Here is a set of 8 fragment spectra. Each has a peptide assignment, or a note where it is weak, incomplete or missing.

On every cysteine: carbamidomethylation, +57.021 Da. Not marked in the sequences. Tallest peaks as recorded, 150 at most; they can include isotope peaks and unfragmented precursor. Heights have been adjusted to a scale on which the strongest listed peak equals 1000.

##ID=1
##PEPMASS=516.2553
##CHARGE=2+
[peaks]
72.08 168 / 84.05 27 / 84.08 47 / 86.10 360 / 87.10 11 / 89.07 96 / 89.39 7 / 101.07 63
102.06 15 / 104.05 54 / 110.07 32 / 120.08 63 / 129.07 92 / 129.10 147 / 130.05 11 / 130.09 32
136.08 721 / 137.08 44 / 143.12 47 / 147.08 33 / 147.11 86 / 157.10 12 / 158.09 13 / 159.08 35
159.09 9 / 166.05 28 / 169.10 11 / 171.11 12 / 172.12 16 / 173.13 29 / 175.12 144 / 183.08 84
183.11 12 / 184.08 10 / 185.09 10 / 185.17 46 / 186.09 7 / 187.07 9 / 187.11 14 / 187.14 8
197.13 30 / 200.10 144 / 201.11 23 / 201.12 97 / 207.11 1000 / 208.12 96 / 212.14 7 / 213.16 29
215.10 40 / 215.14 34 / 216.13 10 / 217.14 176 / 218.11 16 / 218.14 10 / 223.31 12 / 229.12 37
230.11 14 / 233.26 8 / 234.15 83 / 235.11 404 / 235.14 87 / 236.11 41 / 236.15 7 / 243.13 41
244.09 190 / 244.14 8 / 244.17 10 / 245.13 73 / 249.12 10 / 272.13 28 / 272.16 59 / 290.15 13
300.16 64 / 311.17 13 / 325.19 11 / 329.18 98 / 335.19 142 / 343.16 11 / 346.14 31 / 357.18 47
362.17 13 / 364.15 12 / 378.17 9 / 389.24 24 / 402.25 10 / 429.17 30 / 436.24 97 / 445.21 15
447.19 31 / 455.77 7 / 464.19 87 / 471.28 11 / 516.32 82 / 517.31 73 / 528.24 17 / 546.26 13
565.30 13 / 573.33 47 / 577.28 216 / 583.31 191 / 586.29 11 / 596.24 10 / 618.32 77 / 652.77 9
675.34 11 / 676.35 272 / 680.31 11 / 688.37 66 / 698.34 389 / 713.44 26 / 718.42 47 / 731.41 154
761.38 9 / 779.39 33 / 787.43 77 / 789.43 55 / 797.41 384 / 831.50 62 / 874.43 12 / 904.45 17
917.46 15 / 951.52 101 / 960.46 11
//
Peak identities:
  207.11 a2
  136.08 immonium Y
  235.11 b2
  698.34 y6
  797.41 y7
  583.31 y5
  72.08 immonium V
  129.10 y1-H2O
  335.19 y3
  436.24 y4
  208.12 a2 13C
  147.11 y1
  234.15 y2
  120.08 immonium F
  84.08 immonium K-NH3
  137.08 immonium Y 13C
  236.11 b2 13C
  215.10 internal VD
  779.39 y7-H2O
  130.09 y1-NH3
  346.14 internal DFT-H2O
  187.11 internal VD-CO
  362.17 internal VDF
  565.30 y5-H2O
  364.15 internal DFT
  960.46 y8
  216.13 y2-H2O
  249.12 internal FT
  378.17 internal YVD
Plausible peptides:
1. AYVDFTTSK - 0.99
Modified residues: none | Formula: C47H70N10O16 | Monoisotopic mass: 1030.4971 Da

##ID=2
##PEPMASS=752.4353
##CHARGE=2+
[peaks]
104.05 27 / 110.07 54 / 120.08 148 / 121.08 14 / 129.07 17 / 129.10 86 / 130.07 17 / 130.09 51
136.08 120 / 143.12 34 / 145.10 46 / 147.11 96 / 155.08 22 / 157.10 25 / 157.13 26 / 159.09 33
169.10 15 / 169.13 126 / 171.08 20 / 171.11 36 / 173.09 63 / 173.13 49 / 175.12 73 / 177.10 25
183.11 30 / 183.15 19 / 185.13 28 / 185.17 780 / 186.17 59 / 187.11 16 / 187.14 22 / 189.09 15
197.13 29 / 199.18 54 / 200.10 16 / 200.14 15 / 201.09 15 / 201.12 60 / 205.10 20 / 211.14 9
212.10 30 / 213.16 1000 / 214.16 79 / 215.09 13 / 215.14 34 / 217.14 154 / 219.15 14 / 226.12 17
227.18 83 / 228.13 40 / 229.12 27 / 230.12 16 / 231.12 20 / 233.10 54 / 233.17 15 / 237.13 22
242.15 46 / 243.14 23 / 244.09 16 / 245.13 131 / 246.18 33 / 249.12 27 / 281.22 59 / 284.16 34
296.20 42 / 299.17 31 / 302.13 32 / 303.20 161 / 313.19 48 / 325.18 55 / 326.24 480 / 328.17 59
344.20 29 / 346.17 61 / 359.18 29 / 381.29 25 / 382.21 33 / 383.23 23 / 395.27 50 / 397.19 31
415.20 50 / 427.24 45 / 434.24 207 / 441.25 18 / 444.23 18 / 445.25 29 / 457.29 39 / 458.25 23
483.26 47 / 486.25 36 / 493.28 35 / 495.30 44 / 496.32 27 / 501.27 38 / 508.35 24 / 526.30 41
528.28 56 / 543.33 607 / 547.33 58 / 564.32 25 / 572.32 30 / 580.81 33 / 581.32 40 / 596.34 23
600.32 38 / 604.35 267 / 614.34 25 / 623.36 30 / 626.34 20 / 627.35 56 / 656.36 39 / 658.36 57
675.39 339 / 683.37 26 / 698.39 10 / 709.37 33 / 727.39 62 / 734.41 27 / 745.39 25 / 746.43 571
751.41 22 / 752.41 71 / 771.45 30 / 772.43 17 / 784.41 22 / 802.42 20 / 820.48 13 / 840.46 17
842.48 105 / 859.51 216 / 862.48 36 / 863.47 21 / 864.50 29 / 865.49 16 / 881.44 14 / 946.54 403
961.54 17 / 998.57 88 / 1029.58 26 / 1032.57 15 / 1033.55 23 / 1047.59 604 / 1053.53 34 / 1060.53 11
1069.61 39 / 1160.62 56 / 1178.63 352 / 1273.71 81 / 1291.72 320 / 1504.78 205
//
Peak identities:
  213.16 b2
  185.17 a2
  1047.59 y11
  746.43 y8
  326.24 b3
  946.54 y10
  1178.63 y12
  675.39 y7
  1291.72 y13
  604.35 y6
  859.51 y9
  434.24 y4
  303.20 y3
  217.14 internal LM-CO
  245.13 internal LM
  842.48 y9-NH3
  147.11 y1
  129.10 y1-H2O
  227.18 internal IL
  1273.71 y13-H2O
  214.16 b2 13C
  201.12 internal SI
  186.17 a2 13C
  547.33 y5
  658.36 y7-NH3
  627.35 b6-H2O
  1160.62 y12-H2O
  199.18 internal IL-CO
  233.10 internal MT
  130.09 y1-NH3
  173.13 internal SI-CO
  313.19 internal IAAG
  242.15 internal AGL
  581.32 y12-H2O²⁺ 13C
  457.29 b4
  171.11 internal GL
  143.12 internal GL-CO
  246.18 y2
  580.81 y12-H2O²⁺
  183.11 internal SI-H2O
  359.18 internal GLMG
  185.13 internal IA
  104.05 immonium M
  1029.58 y11-H2O
  157.13 internal IA-CO
  157.10 internal GV
  171.08 internal TS-H2O
  205.10 internal MT-CO
  129.07 internal AG
  200.10 internal AAG
  189.09 internal TS
  215.09 internal MT-H2O
Plausible peptides:
1. VILMTSIAAGLMGVK - 0.99
Modified residues: none | Formula: C67H122N16O18S2 | Monoisotopic mass: 1502.8564 Da

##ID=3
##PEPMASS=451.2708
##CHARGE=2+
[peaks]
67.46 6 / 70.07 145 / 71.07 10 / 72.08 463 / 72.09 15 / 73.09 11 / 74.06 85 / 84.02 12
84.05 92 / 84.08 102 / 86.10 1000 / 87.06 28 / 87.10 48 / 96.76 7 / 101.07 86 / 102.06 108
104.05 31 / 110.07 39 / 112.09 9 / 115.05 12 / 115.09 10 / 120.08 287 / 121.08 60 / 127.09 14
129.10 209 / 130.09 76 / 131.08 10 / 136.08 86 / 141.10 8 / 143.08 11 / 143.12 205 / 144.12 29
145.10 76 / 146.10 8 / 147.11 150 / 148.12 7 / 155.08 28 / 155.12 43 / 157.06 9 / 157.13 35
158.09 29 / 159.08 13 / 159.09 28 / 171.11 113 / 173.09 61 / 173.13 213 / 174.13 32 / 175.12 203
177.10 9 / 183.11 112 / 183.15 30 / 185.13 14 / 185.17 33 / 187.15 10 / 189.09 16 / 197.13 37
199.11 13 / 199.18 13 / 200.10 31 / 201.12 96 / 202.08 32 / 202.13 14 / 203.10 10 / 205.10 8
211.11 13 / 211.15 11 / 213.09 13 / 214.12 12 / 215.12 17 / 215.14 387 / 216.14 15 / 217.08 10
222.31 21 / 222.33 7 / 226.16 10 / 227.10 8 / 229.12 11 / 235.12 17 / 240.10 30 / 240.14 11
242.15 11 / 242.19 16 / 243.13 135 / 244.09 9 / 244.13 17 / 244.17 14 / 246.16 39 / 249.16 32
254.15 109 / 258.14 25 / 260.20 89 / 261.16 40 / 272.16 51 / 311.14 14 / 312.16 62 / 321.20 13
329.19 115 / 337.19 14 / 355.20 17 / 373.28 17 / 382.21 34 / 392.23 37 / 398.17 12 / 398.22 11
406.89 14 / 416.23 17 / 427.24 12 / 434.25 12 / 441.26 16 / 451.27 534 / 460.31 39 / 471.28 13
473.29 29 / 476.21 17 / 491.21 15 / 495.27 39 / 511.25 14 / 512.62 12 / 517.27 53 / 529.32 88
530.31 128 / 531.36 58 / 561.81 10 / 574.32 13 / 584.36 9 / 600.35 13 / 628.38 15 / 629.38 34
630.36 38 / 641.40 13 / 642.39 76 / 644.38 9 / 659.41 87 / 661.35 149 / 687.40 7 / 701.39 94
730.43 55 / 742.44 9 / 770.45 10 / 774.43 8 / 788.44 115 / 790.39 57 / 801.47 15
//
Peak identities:
  86.10 immonium L/I
  215.14 a2
  129.10 y1-H2O
  147.11 y1
  243.13 b2
  254.15 internal ASI-H2O
  102.06 immonium E
  84.08 immonium K-NH3
  84.05 immonium E-H2O
  260.20 y2
  659.41 y6
  101.07 immonium Q
  130.09 y1-NH3
  642.39 y6-NH3
  531.36 y5
  272.16 internal ASI
  87.10 immonium L/I 13C
  460.31 y4
  244.13 b2 13C
  373.28 y3
  242.19 y2-H2O
  216.14 a2 13C
  511.25 b5-H2O
  641.40 y6-H2O
  321.20 y6-H2O²⁺
  770.45 y7-H2O
  148.12 y1 13C
Plausible peptides:
1. LEQASILK - 0.99
Modified residues: none | Formula: C40H72N10O13 | Monoisotopic mass: 900.5280 Da

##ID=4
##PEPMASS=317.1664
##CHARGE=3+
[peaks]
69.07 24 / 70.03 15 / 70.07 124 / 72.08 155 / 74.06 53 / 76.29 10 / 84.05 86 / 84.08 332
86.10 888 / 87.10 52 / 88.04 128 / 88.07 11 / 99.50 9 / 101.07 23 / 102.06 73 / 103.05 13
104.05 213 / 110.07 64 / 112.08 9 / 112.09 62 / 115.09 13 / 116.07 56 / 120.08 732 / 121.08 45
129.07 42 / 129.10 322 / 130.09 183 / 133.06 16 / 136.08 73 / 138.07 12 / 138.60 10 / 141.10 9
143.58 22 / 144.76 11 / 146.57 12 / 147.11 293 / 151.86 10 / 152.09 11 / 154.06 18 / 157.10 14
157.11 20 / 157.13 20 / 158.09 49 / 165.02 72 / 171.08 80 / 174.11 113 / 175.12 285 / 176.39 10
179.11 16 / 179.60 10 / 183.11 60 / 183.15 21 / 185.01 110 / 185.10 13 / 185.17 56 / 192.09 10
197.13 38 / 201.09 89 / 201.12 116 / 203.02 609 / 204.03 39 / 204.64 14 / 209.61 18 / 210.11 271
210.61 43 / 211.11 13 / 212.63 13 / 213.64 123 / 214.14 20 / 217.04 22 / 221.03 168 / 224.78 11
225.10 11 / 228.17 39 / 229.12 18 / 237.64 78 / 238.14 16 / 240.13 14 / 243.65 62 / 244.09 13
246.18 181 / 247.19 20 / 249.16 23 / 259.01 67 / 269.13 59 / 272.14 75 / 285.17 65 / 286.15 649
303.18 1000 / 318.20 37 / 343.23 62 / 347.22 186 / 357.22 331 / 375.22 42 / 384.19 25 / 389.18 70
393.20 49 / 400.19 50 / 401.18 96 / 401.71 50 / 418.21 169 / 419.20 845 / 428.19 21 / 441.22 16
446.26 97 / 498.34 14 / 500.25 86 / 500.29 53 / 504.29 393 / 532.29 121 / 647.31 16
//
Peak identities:
  303.18 y2
  86.10 immonium L/I
  419.20 b3
  120.08 immonium F
  286.15 y2-NH3
  504.29 a4
  175.12 y1
  210.11 b3²⁺
  418.21 y3
  88.04 immonium D
  532.29 b4
  401.18 y3-NH3
  84.05 immonium Q-NH3
  500.25 internal RDLD
  272.14 internal RD
  285.17 y2-H2O
  112.09 immonium R-NH3
  87.10 immonium L/I 13C
  401.71 y6²⁺
  400.19 y3-H2O
  158.09 y1-NH3
  393.20 y6-NH3²⁺
  121.08 immonium F 13C
  210.61 b3²⁺ 13C
  101.07 immonium Q
  143.58 y2-NH3²⁺
  157.11 y1-H2O
  209.61 y3²⁺
  647.31 b5
  211.11 b3²⁺ 13C2
  244.09 internal DQ
  152.09 y2²⁺
Plausible peptides:
1. FRDLDQR - 0.95
Modified residues: none | Formula: C40H64N14O13 | Monoisotopic mass: 948.4777 Da

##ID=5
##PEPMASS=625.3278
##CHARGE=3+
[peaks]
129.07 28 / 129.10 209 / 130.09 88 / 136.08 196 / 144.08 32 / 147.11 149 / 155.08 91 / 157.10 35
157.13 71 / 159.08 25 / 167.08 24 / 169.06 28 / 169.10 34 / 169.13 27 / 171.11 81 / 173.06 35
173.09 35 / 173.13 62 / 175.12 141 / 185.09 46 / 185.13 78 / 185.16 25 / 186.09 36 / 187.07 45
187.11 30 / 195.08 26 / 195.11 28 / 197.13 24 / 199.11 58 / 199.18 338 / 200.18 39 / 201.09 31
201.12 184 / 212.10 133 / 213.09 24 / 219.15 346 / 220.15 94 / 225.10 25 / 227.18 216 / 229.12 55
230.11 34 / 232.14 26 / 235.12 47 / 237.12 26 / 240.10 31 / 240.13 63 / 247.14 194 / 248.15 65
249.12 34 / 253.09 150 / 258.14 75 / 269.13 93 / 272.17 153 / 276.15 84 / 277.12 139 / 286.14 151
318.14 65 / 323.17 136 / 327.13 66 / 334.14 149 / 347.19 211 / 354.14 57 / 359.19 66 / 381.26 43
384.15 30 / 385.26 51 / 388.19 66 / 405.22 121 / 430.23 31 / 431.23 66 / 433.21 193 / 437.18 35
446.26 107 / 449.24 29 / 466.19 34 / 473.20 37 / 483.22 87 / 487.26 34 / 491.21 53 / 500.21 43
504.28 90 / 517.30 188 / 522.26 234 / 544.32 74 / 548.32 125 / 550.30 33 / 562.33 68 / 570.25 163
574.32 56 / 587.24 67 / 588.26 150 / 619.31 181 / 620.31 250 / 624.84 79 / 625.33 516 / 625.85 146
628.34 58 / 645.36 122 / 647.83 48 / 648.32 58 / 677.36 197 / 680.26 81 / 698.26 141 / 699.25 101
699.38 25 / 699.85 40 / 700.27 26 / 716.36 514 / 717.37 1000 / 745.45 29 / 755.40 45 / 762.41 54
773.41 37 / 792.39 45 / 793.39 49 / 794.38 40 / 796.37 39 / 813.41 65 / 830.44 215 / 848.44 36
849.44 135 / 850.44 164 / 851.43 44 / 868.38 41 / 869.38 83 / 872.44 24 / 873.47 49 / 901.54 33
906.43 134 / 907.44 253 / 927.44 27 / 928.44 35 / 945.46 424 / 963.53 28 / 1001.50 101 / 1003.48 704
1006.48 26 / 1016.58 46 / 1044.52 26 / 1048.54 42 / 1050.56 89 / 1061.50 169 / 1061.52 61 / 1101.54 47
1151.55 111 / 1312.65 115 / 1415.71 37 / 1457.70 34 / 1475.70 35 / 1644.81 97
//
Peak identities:
  625.33 precursor³⁺
  945.46 y9
  199.18 a2
  227.18 b2
  830.44 b8
  347.19 y3
  129.10 y1-H2O
  136.08 immonium Y
  433.21 internal ATYP
  517.30 y5
  147.11 y1
  645.36 y6
  1312.65 y13
  446.26 y4
  269.13 internal PNG
  130.09 y1-NH3
  483.22 internal PNGVD
  276.15 y2
  258.14 y2-H2O
  544.32 b5-H2O
  562.33 b5
  813.41 b8-NH3
  628.34 y6-NH3
  648.32 y13-NH3²⁺
  647.83 y13-H2O²⁺
  1101.54 b11
  755.40 b7-H2O
  381.26 b4-H2O
  200.18 a2 13C
  773.41 b7
  1475.70 y14
  928.44 y9-NH3
  1457.70 y14-H2O
  449.24 internal LATY
  927.44 y9-H2O
  1044.52 b10
  872.44 y17-NH3²⁺
Plausible peptides:
1. LLATYPNGVDGQQAVAEK - 0.99
Modified residues: none | Formula: C82H132N22O28 | Monoisotopic mass: 1872.9581 Da

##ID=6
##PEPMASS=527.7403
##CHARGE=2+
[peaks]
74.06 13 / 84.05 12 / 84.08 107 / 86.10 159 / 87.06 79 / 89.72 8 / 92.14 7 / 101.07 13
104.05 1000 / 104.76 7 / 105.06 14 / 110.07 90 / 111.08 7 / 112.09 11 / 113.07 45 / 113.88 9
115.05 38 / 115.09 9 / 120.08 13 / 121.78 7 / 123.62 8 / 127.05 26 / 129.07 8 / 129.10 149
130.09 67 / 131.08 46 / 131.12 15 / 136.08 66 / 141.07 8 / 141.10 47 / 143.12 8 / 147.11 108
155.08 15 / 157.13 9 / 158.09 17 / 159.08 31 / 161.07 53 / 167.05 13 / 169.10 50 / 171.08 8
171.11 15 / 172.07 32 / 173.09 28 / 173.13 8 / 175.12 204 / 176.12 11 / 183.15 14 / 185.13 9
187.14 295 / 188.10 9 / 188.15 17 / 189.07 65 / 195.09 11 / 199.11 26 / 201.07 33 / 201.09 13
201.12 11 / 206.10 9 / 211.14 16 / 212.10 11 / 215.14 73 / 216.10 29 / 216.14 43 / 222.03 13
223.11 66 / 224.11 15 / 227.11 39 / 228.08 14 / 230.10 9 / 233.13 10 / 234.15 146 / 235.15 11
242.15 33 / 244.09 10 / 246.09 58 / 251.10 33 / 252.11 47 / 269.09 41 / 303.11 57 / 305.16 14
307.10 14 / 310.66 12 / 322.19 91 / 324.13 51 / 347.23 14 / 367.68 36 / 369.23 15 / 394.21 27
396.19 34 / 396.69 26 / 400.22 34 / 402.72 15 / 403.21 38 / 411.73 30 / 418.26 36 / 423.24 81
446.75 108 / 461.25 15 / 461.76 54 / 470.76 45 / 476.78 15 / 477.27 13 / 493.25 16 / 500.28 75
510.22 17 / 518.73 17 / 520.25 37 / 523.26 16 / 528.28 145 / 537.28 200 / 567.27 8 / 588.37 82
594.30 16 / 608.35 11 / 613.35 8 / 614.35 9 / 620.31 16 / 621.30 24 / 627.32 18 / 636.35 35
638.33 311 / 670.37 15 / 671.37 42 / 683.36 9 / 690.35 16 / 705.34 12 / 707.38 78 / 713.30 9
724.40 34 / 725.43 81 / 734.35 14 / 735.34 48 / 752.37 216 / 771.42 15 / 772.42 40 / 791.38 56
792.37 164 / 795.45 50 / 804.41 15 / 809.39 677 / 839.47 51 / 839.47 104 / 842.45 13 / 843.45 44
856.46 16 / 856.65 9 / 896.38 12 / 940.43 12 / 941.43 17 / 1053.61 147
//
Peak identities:
  104.05 immonium M
  809.39 y7
  638.33 y5
  752.37 y6
  175.12 y1
  537.28 y4
  792.37 y7-NH3
  322.19 y2
  423.24 y3
  87.06 a2
  189.07 internal GM
  246.09 b3
  303.11 b4
  791.38 y7-H2O
  161.07 internal GM-CO
  735.34 y6-NH3
  115.05 b2
  520.25 y4-NH3
  367.68 y6-H2O²⁺
  396.19 y7-H2O²⁺
  172.07 internal GN
  216.10 internal NT
  396.69 y7-NH3²⁺
  621.30 y5-NH3
  158.09 y1-NH3
  305.16 y2-NH3
  228.08 b3-H2O
  105.06 immonium M 13C
  120.08 immonium F
  74.06 immonium T
  310.66 y5-H2O²⁺
  940.43 y8
  176.12 y1 13C
  112.09 immonium R-NH3
  188.10 internal NT-CO
Plausible peptides:
1. GGMGNTNTFR - 0.99
Modified residues: none | Formula: C42H67N15O15S | Monoisotopic mass: 1053.4662 Da

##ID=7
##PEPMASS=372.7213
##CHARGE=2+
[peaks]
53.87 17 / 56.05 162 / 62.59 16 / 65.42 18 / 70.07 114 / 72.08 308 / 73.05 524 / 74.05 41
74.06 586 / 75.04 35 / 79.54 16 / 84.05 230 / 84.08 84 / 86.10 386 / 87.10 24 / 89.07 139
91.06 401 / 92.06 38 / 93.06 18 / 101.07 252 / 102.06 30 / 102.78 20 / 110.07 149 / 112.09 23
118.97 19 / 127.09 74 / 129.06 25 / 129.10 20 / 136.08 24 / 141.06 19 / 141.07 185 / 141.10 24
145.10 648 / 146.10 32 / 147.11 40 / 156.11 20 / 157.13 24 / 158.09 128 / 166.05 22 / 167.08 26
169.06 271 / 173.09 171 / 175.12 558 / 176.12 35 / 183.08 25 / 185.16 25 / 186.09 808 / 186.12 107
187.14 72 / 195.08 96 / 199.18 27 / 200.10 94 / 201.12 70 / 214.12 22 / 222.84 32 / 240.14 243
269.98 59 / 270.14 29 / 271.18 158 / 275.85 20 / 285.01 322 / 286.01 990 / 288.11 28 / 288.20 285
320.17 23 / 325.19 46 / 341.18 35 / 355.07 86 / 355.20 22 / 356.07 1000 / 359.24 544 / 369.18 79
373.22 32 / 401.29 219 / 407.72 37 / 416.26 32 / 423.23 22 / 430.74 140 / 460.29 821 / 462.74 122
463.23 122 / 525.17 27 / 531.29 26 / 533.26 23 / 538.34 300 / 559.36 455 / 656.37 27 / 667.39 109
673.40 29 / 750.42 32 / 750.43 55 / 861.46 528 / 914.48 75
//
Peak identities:
  460.29 y4
  186.09 b2
  74.06 immonium T
  175.12 y1
  359.24 y3
  559.36 y5
  86.10 immonium L/I
  72.08 immonium V
  288.20 y2
  169.06 b2-NH3
  271.18 y2-NH3
  158.09 a2
  369.18 b4-NH3
  176.12 y1 13C
  673.40 y6
  656.37 y6-NH3
  87.10 immonium L/I 13C
  112.09 immonium R-NH3
Plausible peptides:
1. ANVTALR - 0.99
Modified residues: none | Formula: C31H57N11O10 | Monoisotopic mass: 743.4290 Da

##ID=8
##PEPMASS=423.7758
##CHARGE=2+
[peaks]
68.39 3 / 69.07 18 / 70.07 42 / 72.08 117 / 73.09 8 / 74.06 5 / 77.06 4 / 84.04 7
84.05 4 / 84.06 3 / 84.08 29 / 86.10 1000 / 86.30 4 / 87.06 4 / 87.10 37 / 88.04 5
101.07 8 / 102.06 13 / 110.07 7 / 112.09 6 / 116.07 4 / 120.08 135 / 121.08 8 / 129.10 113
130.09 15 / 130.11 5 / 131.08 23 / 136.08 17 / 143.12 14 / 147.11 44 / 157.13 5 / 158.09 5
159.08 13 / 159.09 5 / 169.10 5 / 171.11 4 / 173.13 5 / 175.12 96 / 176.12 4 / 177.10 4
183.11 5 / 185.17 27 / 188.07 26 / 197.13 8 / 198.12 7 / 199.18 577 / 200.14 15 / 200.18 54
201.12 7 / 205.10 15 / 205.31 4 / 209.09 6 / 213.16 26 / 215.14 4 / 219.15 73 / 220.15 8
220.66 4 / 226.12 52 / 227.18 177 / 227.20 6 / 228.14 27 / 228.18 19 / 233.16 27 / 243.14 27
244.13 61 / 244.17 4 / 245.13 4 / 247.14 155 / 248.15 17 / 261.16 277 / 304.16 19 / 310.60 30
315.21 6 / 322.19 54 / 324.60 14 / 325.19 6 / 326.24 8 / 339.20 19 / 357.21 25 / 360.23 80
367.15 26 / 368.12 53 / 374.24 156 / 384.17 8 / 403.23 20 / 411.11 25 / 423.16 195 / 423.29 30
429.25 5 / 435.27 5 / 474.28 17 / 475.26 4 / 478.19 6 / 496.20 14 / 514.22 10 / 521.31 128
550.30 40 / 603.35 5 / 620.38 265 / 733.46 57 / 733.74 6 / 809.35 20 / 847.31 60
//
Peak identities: -
Plausible peptides: no reliable match

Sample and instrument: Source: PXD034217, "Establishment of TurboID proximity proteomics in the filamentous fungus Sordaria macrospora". Sampled organism(s): Sordaria macrospora. Proteolysis: trypsin. Spectra from Q Exactive HF. Fragments with a clear isotope pattern were recalculated as singly charged ions.